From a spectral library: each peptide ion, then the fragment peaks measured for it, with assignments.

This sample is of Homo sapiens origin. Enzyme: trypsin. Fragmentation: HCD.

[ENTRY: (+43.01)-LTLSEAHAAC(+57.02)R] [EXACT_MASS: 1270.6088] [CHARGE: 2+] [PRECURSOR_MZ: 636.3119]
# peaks
mass 110.071 | h 6 | id H immonium
mass 129.102 | h 38 | id a1
mass 136.076 | h 5
mass 147.113 | h 3
mass 157.097 | h 33 | id b1
mass 159.113 | h 9
mass 169.133 | h 4
mass 175.119 | h 12 | id y1
mass 187.144 | h 24 | id internal TL-CO
mass 197.128 | h 12 | id internal TL-H2O
mass 201.124 | h 3 | id internal LS
mass 209.103 | h 6 | id internal AH
mass 212.139 | h 5
mass 215.139 | h 18 | id internal TL
mass 217.081 | h 4 | id internal SE
mass 230.150 | h 7 | id a2
mass 240.134 | h 38 | id b2-H2O
mass 258.145 | h 48 | id b2
mass 280.141 | h 4 | id internal AHA
mass 284.160 | h 5 | id internal TLS-H2O
mass 288.119 | h 3 | id internal SEA
mass 302.172 | h 6 | id internal TLS
mass 307.645 | h 12 | id y5++
mass 310.212 | h 4
mass 312.156 | h 3
mass 318.123 | h 4 | id y2-NH3
mass 325.223 | h 5
mass 335.149 | h 6 | id y2
mass 343.163 | h 9 | id y6++
mass 353.217 | h 16 | id b3-H2O
mass 371.228 | h 8 | id b3
mass 397.182 | h 3
mass 398.679 | h 3 | id y7-H2O++
mass 406.186 | h 20 | id y3
mass 407.685 | h 6 | id y7++
mass 415.254 | h 3
mass 425.177 | h 4 | id internal SEAH
mass 440.250 | h 7 | id b4-H2O
mass 442.196 | h 3 | id y8-H2O++
mass 451.200 | h 22 | id y8++
mass 477.223 | h 39 | id y4
mass 496.215 | h 5
mass 504.293 | h 3
mass 507.742 | h 14 | id y9++
mass 538.263 | h 3
mass 549.260 | h 3 | id b10++
mass 558.266 | h 15 | id y10++
mass 563.758 | h 3
mass 567.250 | h 3
mass 569.292 | h 4 | id b5-H2O
mass 597.257 | h 6 | id y5-NH3
mass 614.282 | h 48 | id y5
mass 614.810 | h 7
mass 615.277 | h 6
mass 668.292 | h 3 | id y6-NH3
mass 685.319 | h 51 | id y6
mass 796.345 | h 4 | id y7-H2O
mass 814.361 | h 36 | id y7
mass 883.381 | h 8 | id y8-H2O
mass 884.374 | h 6 | id y8-NH3
mass 901.393 | h 100 | id y8
mass 997.446 | h 3 | id y9-NH3
mass 1014.477 | h 32 | id y9
mass 1115.525 | h 20 | id y10
Estimated confidence: almost certain, 99%

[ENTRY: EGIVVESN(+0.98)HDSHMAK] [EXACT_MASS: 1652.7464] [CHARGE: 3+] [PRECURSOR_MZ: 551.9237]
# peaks
mass 102.056 | h 25 | id a1
mass 110.072 | h 34 | id H immonium
mass 120.081 | h 27
mass 128.071 | h 5
mass 129.103 | h 80 | id y1-H2O
mass 130.087 | h 37 | id y1-NH3
mass 136.076 | h 35
mass 141.067 | h 5
mass 143.118 | h 20
mass 147.113 | h 56 | id y1
mass 152.071 | h 5
mass 157.134 | h 6
mass 158.118 | h 5
mass 169.061 | h 15 | id b2-H2O
mass 171.149 | h 18 | id internal VV-CO
mass 173.129 | h 21
mass 185.165 | h 15
mass 187.072 | h 17 | id b2
mass 187.108 | h 47
mass 197.129 | h 5
mass 199.072 | h 5
mass 199.144 | h 13 | id internal VV
mass 201.124 | h 34 | id y2-NH3
mass 215.103 | h 5
mass 218.151 | h 21 | id y2
mass 223.109 | h 5
mass 229.119 | h 6 | id internal VE
mass 233.165 | h 15
mass 244.166 | h 5
mass 254.150 | h 20
mass 258.145 | h 20
mass 276.156 | h 15
mass 277.086 | h 5
mass 282.145 | h 13 | id b3-H2O
mass 300.156 | h 7 | id b3
mass 315.136 | h 13
mass 349.190 | h 7 | id y3
mass 353.219 | h 26
mass 381.215 | h 16 | id b4-H2O
mass 413.188 | h 7 | id y7++
mass 454.183 | h 7
mass 505.213 | h 13 | id y9-H2O++
mass 514.217 | h 26 | id y9++
mass 520.764 | h 5
mass 549.483 | h 5
mass 569.736 | h 32 | id y10-H2O++
mass 574.281 | h 5
mass 578.737 | h 38 | id y10++
mass 590.323 | h 7
mass 596.299 | h 7
mass 600.304 | h 7
mass 628.273 | h 100 | id y11++
mass 648.322 | h 7
mass 677.802 | h 42 | id y12++
mass 678.312 | h 19
mass 688.311 | h 7 | id y6
mass 688.793 | h 5
mass 702.332 | h 33
mass 792.361 | h 5
mass 808.330 | h 5 | id y7-NH3
mass 825.372 | h 6 | id y7
mass 861.423 | h 6
mass 1027.417 | h 6 | id y9
mass 1156.464 | h 13 | id y10
Estimated confidence: almost certain, 99%

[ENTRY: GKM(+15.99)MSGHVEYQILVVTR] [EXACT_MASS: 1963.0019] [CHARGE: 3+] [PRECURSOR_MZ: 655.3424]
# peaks
mass 110.071 | h 6 | id H immonium
mass 120.081 | h 16
mass 129.102 | h 53
mass 136.076 | h 12 | id Y immonium
mass 169.098 | h 5 | id b2-NH3
mass 174.059 | h 6
mass 175.119 | h 18 | id y1
mass 186.124 | h 41 | id b2
mass 198.088 | h 11
mass 259.140 | h 5 | id y2-NH3
mass 276.166 | h 6 | id y2
mass 292.130 | h 14 | id internal YQ
mass 327.164 | h 5
mass 357.067 | h 5
mass 359.164 | h 16
mass 363.199 | h 22
mass 371.139 | h 16
mass 373.160 | h 34 | id b7++
mass 375.235 | h 26 | id y3
mass 408.696 | h 13
mass 420.225 | h 5
mass 422.694 | h 13 | id b8++
mass 462.269 | h 13
mass 473.218 | h 5
mass 474.303 | h 77 | id y4
mass 478.209 | h 5 | id b9-H2O++
mass 487.216 | h 22 | id b9++
mass 511.294 | h 17
mass 513.314 | h 7
mass 520.301 | h 18
mass 554.754 | h 5
mass 560.275 | h 5
mass 568.748 | h 16 | id b10++
mass 575.351 | h 39
mass 577.259 | h 5
mass 587.388 | h 100 | id y5
mass 598.313 | h 11
mass 600.775 | h 11
mass 606.826 | h 14
mass 624.268 | h 6 | id b11-NH3++
mass 628.337 | h 12
mass 632.773 | h 37 | id b11++
mass 634.006 | h 7 | id precursor-CH4SO+++
mass 649.670 | h 5 | id precursor-NH3+++
mass 674.418 | h 10
mass 681.316 | h 11 | id b7-CH4SO
mass 689.317 | h 17 | id b12++
mass 700.471 | h 56 | id y6
mass 745.316 | h 19 | id b7
mass 746.341 | h 6
mass 796.392 | h 8
mass 816.430 | h 24 | id y14++
mass 828.522 | h 38 | id y7
mass 835.370 | h 5
mass 842.510 | h 29
mass 857.944 | h 13
mass 858.455 | h 20
mass 889.948 | h 28 | id y15++
mass 909.419 | h 4 | id b9-CH4SO
mass 973.423 | h 11 | id b9
mass 991.597 | h 40 | id y8
mass 1079.427 | h 5
mass 1120.641 | h 40 | id y9
mass 1219.712 | h 17 | id y10
Estimated confidence: highly likely, 85%
Also possible: GKMM(+15.99)SGHVEYQILVVTR (less likely, 15%)